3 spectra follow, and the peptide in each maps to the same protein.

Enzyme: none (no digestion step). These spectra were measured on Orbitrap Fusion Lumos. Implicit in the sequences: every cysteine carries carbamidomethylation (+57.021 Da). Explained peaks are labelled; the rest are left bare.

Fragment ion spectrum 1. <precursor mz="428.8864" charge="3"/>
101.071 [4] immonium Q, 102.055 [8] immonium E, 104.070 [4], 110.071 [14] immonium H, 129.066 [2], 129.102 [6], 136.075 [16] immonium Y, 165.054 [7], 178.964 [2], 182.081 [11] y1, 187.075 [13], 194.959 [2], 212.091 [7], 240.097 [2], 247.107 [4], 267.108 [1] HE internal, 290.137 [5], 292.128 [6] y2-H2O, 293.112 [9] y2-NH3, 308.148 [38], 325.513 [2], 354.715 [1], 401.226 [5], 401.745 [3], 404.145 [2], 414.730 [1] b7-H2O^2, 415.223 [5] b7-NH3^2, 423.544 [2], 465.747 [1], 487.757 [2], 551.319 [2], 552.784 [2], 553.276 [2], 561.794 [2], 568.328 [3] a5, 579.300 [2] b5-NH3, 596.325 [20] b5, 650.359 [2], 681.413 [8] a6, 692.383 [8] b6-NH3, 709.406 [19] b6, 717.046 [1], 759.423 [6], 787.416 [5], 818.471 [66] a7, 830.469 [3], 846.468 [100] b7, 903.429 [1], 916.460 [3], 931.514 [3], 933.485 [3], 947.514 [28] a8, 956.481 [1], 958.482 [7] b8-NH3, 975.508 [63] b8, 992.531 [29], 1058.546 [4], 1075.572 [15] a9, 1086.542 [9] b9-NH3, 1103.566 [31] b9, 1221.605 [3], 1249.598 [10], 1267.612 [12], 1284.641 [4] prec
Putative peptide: RPRGELHEQY, probability 0.99

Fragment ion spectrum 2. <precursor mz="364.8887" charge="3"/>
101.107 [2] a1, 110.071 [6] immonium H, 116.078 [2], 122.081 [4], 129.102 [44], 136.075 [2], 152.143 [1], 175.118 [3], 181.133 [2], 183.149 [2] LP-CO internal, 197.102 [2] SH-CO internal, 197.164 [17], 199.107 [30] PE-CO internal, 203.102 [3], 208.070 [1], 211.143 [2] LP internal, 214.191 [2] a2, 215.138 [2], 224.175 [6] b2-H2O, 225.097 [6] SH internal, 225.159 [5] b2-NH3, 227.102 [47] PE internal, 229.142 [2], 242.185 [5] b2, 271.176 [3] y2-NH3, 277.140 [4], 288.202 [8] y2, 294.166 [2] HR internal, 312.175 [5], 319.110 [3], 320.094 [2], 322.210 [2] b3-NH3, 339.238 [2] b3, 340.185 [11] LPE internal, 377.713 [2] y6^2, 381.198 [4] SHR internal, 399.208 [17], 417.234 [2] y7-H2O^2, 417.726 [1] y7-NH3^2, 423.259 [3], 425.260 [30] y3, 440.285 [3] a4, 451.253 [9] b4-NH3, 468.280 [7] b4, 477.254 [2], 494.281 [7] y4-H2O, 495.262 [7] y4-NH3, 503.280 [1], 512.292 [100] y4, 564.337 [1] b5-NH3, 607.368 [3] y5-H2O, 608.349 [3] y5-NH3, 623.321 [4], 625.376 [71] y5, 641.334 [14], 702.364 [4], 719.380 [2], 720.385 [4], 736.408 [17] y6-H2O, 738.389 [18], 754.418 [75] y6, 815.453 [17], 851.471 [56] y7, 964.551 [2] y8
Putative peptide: KLPEISHRL, probability 0.99

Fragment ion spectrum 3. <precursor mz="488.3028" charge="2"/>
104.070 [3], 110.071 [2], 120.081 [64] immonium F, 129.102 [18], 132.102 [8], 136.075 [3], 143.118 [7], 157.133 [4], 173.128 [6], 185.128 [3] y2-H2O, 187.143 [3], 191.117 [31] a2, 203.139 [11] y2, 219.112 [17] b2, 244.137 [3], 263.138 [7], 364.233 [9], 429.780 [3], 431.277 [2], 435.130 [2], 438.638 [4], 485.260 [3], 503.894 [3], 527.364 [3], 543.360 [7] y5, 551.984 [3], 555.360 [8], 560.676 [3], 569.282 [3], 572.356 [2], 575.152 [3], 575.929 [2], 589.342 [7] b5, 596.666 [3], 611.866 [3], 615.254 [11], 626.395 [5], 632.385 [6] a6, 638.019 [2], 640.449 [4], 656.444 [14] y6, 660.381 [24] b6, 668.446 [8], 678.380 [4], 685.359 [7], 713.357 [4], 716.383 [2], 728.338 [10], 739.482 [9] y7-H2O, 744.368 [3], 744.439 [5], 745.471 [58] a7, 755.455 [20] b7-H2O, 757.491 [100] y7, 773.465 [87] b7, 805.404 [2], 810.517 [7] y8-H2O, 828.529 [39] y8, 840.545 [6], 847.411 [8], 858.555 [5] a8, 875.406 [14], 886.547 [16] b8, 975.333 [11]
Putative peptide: FATLRALIA, probability 0.99

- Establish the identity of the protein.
  Dedicator of cytokinesis protein 8 (DOCK8, Q8NF50, Homo sapiens).